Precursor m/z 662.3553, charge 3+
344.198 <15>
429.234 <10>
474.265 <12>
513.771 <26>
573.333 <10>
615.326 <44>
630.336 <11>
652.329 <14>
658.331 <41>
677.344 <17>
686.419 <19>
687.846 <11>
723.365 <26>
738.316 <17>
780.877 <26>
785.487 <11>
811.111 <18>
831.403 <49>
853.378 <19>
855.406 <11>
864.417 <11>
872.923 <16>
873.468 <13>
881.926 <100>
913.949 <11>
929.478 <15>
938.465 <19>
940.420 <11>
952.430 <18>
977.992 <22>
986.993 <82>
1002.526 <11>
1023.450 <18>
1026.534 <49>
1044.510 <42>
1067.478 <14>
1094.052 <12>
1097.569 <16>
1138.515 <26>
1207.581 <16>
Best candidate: SVSAFSPIVAPSQVPWGQK
ID confidence: 0.60
Also possible: none
Measured neutral mass: 1984.044 Da
Peaks accounted for: 615.326 (y5), 929.478 (y8), 1026.534 (y9), 513.771 (y9++), 1097.569 (y10)

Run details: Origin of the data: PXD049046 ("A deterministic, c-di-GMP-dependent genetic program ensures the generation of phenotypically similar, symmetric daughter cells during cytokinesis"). The sample derives from Myxococcus xanthus. Sample details: material: cells; treatment: biotin 100 µM and cephalexin 35 µg/ml; time: 4 h; medium: 1% CTT liquid medium; extract: streptavidin enrichment of biotinylated proteins, on-bead tryptic digest. Proteins were subjected to digestion with trypsin. Instrument: Orbitrap Exploris 480, HCD.